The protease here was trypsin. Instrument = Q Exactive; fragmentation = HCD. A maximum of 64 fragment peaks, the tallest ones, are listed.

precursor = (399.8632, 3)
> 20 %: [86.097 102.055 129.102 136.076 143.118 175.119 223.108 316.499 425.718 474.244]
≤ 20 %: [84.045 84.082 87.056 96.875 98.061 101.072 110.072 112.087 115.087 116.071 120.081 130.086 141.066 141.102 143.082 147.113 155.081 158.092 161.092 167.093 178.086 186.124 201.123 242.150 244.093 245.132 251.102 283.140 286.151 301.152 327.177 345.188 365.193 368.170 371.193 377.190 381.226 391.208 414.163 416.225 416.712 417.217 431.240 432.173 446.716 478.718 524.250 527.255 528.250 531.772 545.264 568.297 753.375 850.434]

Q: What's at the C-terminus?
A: It is arginine (R).

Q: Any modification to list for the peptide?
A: No modifications to list.

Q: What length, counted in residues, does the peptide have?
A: Peptide length = 11 residues.

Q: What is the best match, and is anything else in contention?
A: SYPPGQHGQAR (near certain, 99%)

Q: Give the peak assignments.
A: imm. Q-NH3 = 84.05, imm. Q = 101.07, imm. H = 110.07, imm. R-NH3 = 112.09, imm. Y = 136.08, internal-PG = 155.08, y1-NH3 = 158.09, y1 = 175.12, a2 = 223.11, b2 = 251.10, internal-PGQ = 283.14, y9(3+) = 316.50, y7(2+) = 377.19, y8(2+) = 425.72, y4 = 431.24, y9(2+) = 474.24, y5 = 568.30, y7 = 753.38, y8 = 850.43